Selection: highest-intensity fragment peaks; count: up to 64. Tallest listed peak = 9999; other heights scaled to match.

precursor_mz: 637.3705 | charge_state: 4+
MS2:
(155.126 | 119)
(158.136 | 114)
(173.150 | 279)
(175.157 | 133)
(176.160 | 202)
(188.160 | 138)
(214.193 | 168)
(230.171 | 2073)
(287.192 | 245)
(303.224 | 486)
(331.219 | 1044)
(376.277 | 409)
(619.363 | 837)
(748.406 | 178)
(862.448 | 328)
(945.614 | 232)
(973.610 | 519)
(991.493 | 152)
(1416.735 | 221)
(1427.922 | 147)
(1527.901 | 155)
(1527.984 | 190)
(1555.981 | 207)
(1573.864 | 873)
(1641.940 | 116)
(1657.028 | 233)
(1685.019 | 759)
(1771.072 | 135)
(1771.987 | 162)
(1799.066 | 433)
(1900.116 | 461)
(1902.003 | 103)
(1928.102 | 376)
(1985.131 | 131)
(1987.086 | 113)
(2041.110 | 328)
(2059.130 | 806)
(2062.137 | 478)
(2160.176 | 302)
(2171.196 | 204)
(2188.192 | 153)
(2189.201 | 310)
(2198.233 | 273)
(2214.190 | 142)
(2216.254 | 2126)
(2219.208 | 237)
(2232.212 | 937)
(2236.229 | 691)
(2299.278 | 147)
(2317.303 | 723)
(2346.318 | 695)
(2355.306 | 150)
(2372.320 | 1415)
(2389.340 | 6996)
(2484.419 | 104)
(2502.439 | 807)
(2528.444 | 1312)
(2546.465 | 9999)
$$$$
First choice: [TMT6plex]-TPSTK[TMT6plex]PK[TMT6plex]QENEGGEK[TMT6plex]
Chance of being right: 99%
Modifications: a TMT 6/10/11-plex tag on the N-terminus, a TMT 6/10/11-plex tag on K5, a TMT 6/10/11-plex tag on K7 and a TMT 6/10/11-plex tag on K15 | Monoisotopic mass: 2545.4523 Da | Share of listed intensity explained: 55% | Bonds covered: 9 of 14 | Stretches of unproven order: P2-K5, P6-K7, G13-E14
Fragment ions: y1 = 376.277 | y4 = 619.363 | y5 = 748.406 | y6 = 862.448 | y7 = 991.493 | y10 = 1573.864 | y14 = 2216.254 | b1 = 331.219 | b5 = 973.610 | b7 = 1427.922 | b8 = 1555.981 | b9 = 1685.019 | b10 = 1799.066 | b11 = 1928.102 | b12 = 1985.131 | b14 = 2171.196 | y14-H2O = 2198.233 | a1 = 303.224 | a5 = 945.614 | a8 = 1527.984 | a9 = 1657.028 | a10 = 1771.072 | a11 = 1900.116 | precursor = 2546.465 | intact tag = 230.171

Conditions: The origin of the sample is Homo sapiens. The sample: strain: iPSC line with NKX2-1 GFP and SFTPC tdTomato reporters; material: iPSC-derived alveolar epithelial type 2 cells; genotype: doxycycline-inducible KRAS G12D in AAVS1; extract: whole proteome; tmt mix: doxycycline vs vehicle. The proteins were cleaved with trypsin. What were the spectra measured on? Q Exactive HF-X. The peak lists were processed by MaxQuant, which moves fragments of known charge to their 1+ m/z.